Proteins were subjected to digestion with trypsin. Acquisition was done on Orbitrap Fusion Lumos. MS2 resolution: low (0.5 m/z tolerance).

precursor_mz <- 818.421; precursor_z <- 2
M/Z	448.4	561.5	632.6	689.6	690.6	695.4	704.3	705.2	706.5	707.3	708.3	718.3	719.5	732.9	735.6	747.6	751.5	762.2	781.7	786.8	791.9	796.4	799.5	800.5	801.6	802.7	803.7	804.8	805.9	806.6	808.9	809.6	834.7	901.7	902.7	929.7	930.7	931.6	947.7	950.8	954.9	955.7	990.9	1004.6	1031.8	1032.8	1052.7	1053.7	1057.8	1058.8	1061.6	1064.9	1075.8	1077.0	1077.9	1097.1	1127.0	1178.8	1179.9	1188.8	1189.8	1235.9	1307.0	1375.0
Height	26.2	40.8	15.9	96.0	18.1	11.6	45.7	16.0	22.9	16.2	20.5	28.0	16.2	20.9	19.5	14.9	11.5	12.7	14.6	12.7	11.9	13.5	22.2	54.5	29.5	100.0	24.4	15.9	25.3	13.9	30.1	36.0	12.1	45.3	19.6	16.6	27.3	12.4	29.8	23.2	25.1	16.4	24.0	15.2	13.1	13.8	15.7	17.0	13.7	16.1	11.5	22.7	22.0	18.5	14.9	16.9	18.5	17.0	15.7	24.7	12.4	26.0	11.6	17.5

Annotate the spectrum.
y(4) at 448.4, y(5) +L at 561.5, y(6) +A at 632.6, y(7) +G at 689.6, y(8) +L at 802.7, y(9) +V at 901.7, y(10) +Y at 1064.9, y(11) +N at 1178.8, y(12) +G at 1235.9, y(13) +A at 1307.0, y(14)++ +T at 704.3, b(7) at 735.6, b(8) +V at 834.7, b(9) +L at 947.7, b(11) +GA at 1075.8, b(12) +L at 1188.8, b(14) +GE at 1375.0, b(9)-H2O at 929.7, b(9)-NH3 at 930.7, precursor-H2O++ at 809.6, y(7) isotope at 690.6, y(8) isotope at 803.7, y(9) isotope at 902.7, b(9)-NH3 isotope at 931.6, y(11) isotope at 1179.9, b(12) isotope at 1189.8

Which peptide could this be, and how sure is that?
{"DLTAGNYVLGALGESR": 0.99}

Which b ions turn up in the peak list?
b7, b8, b9, b11, b12 and b14.

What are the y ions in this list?
y4, y5, y6, y7, y8, y9, y10, y11, y12, y13 and y14.

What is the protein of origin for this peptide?
AAA+ ATPase domain-containing protein (SELMODRAFT_426967, D8SY25), residues 261 to 276 (other genes whose proteins hold it: 1).

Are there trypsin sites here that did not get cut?
Missed sites: 0.